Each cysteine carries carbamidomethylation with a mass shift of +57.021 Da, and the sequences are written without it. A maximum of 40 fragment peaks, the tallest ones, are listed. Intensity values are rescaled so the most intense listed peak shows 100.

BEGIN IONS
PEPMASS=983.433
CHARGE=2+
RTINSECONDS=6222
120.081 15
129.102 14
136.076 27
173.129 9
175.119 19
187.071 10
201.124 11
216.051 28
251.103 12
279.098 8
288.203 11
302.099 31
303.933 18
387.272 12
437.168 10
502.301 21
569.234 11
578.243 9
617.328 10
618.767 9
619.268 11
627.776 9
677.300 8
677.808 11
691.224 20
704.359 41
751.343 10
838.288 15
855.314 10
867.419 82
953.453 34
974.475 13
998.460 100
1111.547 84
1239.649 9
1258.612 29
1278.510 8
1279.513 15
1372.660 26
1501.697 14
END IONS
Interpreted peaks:
  175.119 y1
  288.203 y2
  387.272 y3
  502.301 y4
  617.328 y5
  704.359 y6
  867.419 y7
  998.460 y8
  1111.547 y9
  1258.612 y10
  1372.660 y11
  1501.697 y12
  187.071 b2
  302.099 b3
  855.314 b7
  691.224 b6-NH3
  838.288 b7-NH3
  251.103 internal YS
  279.098 internal DY
  120.081 imm(F)
  136.076 imm(Y)
Leading candidate: GEDYENFLMYSDDVLR (0.99)
Mods: none; Molecular formula: C86H124N20O31S; Explained intensity: 71%; Protein: Integrin beta-4 (Itgb4, A2A863); Position in protein: 1342-1357; Observed mass: 1964.851 Da; Cleavage: one end was not made by the enzyme

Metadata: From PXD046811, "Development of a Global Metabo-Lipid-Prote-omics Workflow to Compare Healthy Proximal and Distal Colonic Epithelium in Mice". Sample origin: Mus musculus. Cleaved with trypsin. The instrument in this experiment was Q Exactive HF-X; ions were fragmented by HCD.